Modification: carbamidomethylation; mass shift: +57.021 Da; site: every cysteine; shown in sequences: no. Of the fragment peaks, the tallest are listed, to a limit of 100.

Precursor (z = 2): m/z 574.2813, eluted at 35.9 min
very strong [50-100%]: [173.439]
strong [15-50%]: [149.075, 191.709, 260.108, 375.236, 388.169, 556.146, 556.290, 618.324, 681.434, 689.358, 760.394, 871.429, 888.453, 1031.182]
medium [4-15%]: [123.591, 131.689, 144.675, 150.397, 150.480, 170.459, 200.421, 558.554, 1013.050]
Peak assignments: 375.236 y3; 618.324 y5; 689.358 y6; 760.394 y7; 888.453 y8; 260.108 b2; 388.169 b3; 871.429 y8-NH3
Suggested sequence: MQQAAQDTVR
P(correct): 99%
Other candidates: none in contention
PTMs: none | Formula: C45H78N16O17S | Calculated mass: 1146.5452 Da | Mass error: +2.5 ppm | Intensity explained: 39% | Source protein: BBSome interacting protein 1 (Bbip1, J3QMK2) | Protein positions: 47-56 | Taxon: Mus musculus | Order not fixed by the main ion series: M1-Q2, Q6-D7, T8-R10

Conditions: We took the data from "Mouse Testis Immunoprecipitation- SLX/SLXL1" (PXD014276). The biological material was derived from Mus musculus. Sample conditions: material: testis lysate; treatment: SLX/SLXL1 antibody immunoprecipitation. The digesting enzyme was trypsin. Fragmentation | HCD.